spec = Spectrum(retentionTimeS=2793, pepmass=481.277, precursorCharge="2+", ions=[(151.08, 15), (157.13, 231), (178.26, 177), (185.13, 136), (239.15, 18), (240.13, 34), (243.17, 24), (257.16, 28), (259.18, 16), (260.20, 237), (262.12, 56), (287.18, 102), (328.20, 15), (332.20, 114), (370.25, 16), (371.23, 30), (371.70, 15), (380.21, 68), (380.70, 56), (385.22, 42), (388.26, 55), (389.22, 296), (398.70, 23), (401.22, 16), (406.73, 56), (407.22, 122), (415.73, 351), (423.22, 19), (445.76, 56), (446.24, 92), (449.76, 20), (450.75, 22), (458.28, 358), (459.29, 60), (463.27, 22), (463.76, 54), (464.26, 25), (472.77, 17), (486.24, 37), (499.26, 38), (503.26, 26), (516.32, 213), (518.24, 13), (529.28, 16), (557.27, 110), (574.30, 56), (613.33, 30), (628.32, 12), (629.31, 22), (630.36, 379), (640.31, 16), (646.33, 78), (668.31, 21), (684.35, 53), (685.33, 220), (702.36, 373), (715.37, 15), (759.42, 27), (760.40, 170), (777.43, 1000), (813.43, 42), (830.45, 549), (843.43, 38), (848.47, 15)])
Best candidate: ALFNGAQKL (prob. 0.99)
Explained intensity: 80%; Order taken from the database: none
What each peak is: 157.13 = a(2), 185.13 = b(2), 243.17 = y(2)-NH3, 257.16 = internal QK, 260.20 = y(2), 262.12 = internal FN, 328.20 = internal AQK, 332.20 = b(3), 370.25 = y(3)-H2O, 371.23 = y(3)-NH3, 380.70 = y(7)-NH3^2+, 385.22 = internal GAQK, 388.26 = y(3), 389.22 = y(7)^2+, 406.73 = b(8)-H2O^2+, 407.22 = b(8)-NH3^2+, 415.73 = b(8)^2+, 445.76 = y(8)^2+, 446.24 = b(4), 459.29 = y(4), 472.77 = p-NH3^2+, 486.24 = b(5)-NH3, 503.26 = b(5), 516.32 = y(5), 557.27 = b(6)-NH3, 574.30 = b(6), 613.33 = y(6)-NH3, 630.36 = y(6), 684.35 = b(7)-H2O, 685.33 = b(7)-NH3, 702.36 = b(7), 760.40 = y(7)-NH3, 777.43 = y(7), 813.43 = b(8)-NH3, 830.45 = b(8)

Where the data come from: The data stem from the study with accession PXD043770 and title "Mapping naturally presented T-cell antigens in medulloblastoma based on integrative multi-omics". Organism(s): Homo sapiens. Experimental condition: material: brain tumor tissue; clinical group: medulloblastoma; extract: HLA class I immunoprecipitation (W6/32). The peptides were not produced by a protease digestion step. Instrument: Orbitrap Fusion Lumos; fragmentation: CID.